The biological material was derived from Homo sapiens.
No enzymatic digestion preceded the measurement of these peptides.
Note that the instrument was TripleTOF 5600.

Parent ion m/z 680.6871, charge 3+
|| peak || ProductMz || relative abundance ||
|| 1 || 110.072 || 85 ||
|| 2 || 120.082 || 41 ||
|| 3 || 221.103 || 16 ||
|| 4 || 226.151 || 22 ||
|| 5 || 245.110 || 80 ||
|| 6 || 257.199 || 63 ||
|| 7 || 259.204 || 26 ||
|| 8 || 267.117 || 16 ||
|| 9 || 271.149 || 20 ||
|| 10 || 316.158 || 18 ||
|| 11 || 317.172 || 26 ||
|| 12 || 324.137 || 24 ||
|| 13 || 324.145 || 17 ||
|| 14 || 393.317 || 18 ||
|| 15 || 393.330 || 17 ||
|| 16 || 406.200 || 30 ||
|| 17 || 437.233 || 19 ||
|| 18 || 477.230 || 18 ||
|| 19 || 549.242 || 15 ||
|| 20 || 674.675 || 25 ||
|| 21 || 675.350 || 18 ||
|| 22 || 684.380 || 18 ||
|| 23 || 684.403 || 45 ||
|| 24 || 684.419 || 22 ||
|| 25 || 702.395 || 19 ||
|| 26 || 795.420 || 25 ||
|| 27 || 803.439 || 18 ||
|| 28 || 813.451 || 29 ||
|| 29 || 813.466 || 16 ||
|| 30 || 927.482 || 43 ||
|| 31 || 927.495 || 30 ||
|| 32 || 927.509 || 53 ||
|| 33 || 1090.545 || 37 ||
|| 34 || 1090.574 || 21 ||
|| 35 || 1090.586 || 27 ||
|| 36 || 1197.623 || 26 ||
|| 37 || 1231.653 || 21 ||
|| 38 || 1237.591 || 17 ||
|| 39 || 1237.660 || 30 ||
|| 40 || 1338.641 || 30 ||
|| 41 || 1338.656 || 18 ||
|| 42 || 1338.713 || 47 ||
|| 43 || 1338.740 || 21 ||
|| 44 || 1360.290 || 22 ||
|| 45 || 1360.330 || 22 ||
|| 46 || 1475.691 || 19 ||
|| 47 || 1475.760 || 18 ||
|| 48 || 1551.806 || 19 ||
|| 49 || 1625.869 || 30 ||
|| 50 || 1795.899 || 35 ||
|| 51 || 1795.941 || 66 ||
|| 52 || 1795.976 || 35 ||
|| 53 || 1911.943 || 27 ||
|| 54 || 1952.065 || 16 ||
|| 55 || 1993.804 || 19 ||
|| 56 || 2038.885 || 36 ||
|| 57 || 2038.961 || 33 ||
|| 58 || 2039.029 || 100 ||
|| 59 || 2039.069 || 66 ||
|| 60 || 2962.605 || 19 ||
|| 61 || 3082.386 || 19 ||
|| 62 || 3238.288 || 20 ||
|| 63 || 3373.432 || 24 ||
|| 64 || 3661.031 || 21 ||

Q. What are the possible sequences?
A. KIWHHTFYNELRVAPE (99%)

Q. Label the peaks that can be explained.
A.
110.072: immonium H
245.110: y2
1795.941: b14
684.403: y6
120.082: immonium F
1090.545: y9
1625.869: b12
927.495: y8
1338.641: b10-H2O
813.451: y7
1911.943: y15
674.675: precursor-H2O+++
795.420: y7-H2O
702.395: b5
437.233: internal IWH
1475.760: y12
1338.656: y11
803.439: b6
684.380: b5-H2O
316.158: y3
1237.591: y10
549.242: internal HTFY

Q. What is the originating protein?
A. Actin, cytoplasmic 2 (ACTG1, P63261), residues 84 to 99; the same sequence is also encoded elsewhere (other genes: 8).

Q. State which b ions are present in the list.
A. b5, b6, b12 and b14.